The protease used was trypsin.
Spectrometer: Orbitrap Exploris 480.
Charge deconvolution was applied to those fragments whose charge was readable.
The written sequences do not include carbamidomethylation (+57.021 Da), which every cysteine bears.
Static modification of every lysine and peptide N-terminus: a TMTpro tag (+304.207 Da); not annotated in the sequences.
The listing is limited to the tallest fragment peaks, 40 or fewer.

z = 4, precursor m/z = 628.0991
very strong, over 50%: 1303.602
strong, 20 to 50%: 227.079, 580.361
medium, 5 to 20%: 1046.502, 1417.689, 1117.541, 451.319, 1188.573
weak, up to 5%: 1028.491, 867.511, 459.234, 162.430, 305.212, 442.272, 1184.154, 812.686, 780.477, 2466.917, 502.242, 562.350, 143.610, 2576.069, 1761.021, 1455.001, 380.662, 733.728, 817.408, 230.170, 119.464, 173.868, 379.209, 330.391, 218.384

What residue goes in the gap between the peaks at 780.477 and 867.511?
Here the gap is 87.034, a match for serine (S) with its residue mass of 87.032.

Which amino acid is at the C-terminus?
Lysine, K.

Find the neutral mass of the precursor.
2508.367 Da = 4 × (m/z − 1.00728).

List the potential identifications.
HMGWTEAADLIISSIEK (confidence 99%)

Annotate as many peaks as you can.
451.32 y1, 580.36 y2, 780.48 y4, 867.51 y5, 442.27 b1, 459.23 b5++, 1046.50 b6, 1117.54 b7, 1188.57 b8, 1303.60 b9, 562.35 y2-H2O, 1028.49 b6-H2O, 305.21 intact tag

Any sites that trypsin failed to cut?
None.

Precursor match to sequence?
Error +5.2 ppm vs. calculated m/z 628.0959.

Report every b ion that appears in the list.
b1, b5, b6, b7, b8 and b9.

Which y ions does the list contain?
y1, y2, y4 and y5.